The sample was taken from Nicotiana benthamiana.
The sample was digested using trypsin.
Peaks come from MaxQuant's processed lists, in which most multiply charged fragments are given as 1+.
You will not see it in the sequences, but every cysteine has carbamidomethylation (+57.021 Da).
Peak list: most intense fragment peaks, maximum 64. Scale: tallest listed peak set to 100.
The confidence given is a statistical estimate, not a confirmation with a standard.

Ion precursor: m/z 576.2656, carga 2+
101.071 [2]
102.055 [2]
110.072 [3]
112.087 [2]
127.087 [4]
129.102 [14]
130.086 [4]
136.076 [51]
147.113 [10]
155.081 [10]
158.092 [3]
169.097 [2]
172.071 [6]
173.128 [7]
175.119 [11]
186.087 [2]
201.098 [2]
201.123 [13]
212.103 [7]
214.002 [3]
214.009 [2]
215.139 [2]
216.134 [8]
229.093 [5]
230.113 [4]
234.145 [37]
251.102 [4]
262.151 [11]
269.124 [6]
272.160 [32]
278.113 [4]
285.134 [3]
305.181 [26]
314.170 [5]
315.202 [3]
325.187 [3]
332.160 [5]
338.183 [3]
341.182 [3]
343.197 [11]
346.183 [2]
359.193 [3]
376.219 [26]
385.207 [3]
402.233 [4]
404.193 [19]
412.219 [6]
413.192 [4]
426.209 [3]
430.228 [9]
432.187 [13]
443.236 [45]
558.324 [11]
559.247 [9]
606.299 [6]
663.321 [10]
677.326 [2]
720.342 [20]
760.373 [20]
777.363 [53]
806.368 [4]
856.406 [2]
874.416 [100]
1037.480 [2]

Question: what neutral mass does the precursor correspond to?
The value is 1150.517 Da, the product of (m/z − 1.00728) and 2.

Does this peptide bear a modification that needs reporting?
None to report.

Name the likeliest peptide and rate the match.
GGYPGGGYPGGGR, very strong, 99%

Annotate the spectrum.
imm R-17 112.087, internal PG-28 127.087, imm Y 136.076, internal PG 155.081, y_1-17 158.092, internal GGG 172.071, y_1 175.119, internal PGG 212.103, internal PGGG 269.124, b_3 278.113, y_7^2 332.160, y_4 346.183, a_5 404.193, y_5-17 426.209, b_5 432.187, y_5 443.236, y_6 606.299, y_7 663.321, y_8 720.342, y_9 777.363, y_10 874.416, y_11 1037.480

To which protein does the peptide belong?
Glycine-rich protein-like (LOC107791294, A0A1S3ZWU9, Nicotiana tabacum), residues 65 to 77; number of other genes with the same peptide: 1.

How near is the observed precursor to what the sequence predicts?
theoretical_mz=576.2651; error=+0.9 ppm.

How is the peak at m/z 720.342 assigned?
The signal at m/z 720.342 corresponds to y_8, namely the last 8 residues (GGYPGGGR), charge 1+.